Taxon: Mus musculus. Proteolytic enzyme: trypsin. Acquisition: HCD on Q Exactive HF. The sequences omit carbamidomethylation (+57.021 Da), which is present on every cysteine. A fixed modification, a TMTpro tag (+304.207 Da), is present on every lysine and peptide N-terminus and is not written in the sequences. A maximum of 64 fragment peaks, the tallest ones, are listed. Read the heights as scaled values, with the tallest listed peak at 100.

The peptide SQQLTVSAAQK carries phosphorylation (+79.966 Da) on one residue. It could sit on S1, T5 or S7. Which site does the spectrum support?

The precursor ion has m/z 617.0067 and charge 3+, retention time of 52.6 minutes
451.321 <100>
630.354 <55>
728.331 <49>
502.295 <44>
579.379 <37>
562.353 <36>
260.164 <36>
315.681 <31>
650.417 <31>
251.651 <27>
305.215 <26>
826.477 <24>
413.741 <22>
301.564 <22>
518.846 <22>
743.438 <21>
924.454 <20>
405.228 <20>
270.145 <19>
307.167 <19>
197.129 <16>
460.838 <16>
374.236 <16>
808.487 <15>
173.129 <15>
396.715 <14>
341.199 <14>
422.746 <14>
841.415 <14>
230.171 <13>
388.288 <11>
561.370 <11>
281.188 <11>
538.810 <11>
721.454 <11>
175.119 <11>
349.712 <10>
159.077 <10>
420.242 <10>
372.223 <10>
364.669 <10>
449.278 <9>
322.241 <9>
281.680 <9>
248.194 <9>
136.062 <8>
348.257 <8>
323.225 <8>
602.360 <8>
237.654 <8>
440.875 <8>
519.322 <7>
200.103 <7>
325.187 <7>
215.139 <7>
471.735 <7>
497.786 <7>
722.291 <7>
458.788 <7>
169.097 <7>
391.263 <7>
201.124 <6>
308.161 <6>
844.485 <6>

A fit to b3+ at 728.331 and b4+ at 841.415 is obtained with S1 and not with T5. Looking at b3+ at 728.331, y5+ at 808.487 and b4+ at 841.415, the match is with S1, not with S7. Modification site S1, peptide S[Phospho]QQLTVSAAQK.

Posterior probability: 0.99
Assignments:
mz,ion
159.077,int. SA
173.129,int. TV-CO
197.129,int. LT-H2O
200.103,int. AQ
201.124,int. TV
215.139,int. LT
281.680,y2-NH3++
305.215,tag ion
451.321,y1+
502.295,b2-H3PO4+
561.370,y2-H2O+
562.353,y2-NH3+
579.379,y2+
630.354,b3-H3PO4+
650.417,y3+
721.454,y4+
728.331,b3+
743.438,b4-H3PO4+
808.487,y5+
841.415,b4+
844.485,b5-H3PO4+
924.454,b5-H2O+